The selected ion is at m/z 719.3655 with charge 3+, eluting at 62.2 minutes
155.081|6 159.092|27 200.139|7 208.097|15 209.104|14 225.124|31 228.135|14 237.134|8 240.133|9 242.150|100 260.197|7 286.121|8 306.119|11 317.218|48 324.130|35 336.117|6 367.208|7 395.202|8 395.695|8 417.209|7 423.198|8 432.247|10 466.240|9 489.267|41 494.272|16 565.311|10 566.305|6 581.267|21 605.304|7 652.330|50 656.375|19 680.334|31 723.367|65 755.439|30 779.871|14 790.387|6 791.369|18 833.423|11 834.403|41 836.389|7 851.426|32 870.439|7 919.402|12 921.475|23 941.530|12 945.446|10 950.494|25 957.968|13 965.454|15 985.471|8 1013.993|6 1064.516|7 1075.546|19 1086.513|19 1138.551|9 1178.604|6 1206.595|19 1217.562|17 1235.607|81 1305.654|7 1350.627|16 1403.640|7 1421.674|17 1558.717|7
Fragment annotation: 242.15 b2, 1235.61 y12, 723.37 y7, 652.33 y6, 317.22 y3, 834.40 b16 2+, 489.27 y5, 324.13 internal HAD, 851.43 y8, 225.12 b2-NH3, 950.49 y9, 921.48 b9, 1075.55 b11, 1206.60 b12, 1421.67 y14, 1350.63 y13, 779.87 y15 2+, 228.14 internal QV, 209.10 internal HA, 957.97 y19 2+, 833.42 y8-H2O, 432.25 y4, 1138.55 y11, 395.20 internal GTVH, 423.20 internal VHAD, 237.13 internal VH, 286.12 internal PGM, 417.21 y8-H2O 2+, 1305.65 b13, 1558.72 y15, 1064.52 y10-NH3, 200.14 internal QV-CO, 260.20 y2, 1178.60 a12, 155.08 internal PG, 336.12 internal YGD
Top candidate: IQVGTVHADPGMVQAYGDGLK (0.99)
Mods: none
Theoretical neutral mass: 2155.0732 Da
Mass error: +0.7 ppm
Share of listed intensity explained: 69%
Bonds covered: 15 of 20
Source protein: Uncharacterized protein (DPMN_118122, A0A9D4JN80)
Protein positions: 3614-3634
Taxon: Dreissena polymorpha

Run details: The sample was sourced from Dreissena polymorpha. Cleavage enzyme: trypsin. Analysis was carried out on Q Exactive HF.